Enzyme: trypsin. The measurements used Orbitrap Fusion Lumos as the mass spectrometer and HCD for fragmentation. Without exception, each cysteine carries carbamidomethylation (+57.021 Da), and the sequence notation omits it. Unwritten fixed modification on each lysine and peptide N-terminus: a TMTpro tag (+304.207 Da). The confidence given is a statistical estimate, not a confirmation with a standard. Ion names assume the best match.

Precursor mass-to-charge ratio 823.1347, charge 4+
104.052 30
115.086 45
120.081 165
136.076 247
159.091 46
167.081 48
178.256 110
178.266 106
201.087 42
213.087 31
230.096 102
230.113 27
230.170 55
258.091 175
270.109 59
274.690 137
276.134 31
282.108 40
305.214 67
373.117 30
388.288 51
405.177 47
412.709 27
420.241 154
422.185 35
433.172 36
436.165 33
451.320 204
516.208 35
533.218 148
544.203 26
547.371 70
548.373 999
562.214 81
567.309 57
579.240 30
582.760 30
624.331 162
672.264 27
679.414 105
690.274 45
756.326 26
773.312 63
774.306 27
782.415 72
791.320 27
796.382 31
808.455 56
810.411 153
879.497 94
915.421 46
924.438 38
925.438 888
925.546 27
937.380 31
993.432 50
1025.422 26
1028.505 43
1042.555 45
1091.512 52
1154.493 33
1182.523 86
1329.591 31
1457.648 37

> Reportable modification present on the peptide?
No, nothing to report.

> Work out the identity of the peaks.
immonium M 104.052 | immonium F 120.081 | immonium Y 136.076 | immonium W 159.091 | int AE 201.087 | int DP 213.087 | int PC-28 230.096 | int QT 230.113 | int PC 258.091 | int PDG 270.109 | y2^2 274.690 | int FQ 276.134 | intact tag 305.214 | int DPC 373.117 | b1 420.241 | int PDGY 433.172 | int CFQ 436.165 | y1 451.320 | int PCFQ 533.218 | y2 548.373 | int PDGYE 562.214 | b2 567.309 | b3 624.331 | y3 679.414 | int PDGYEQ 690.274 | a4 782.415 | y4 808.455 | b4 810.411 | y5 879.497 | b5 925.438 | y6 1042.555 | b7 1182.523 | b8 1329.591 | b9 1457.648

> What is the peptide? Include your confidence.
DFGWDPCFQPDGYEQTYAEMPK [confident]

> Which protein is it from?
Inosine triphosphate pyrophosphatase (Itpa, Q9D892), residues 148 to 169.

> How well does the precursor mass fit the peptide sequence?
Against the calculated m/z of 823.1330, the error is +2.1 ppm.

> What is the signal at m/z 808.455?
m/z 808.455 is due to y4, that is, the last 4 residues (EMPK), charge 1+.

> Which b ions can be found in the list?
b1, b2, b3, b4, b5, b7, b8 and b9.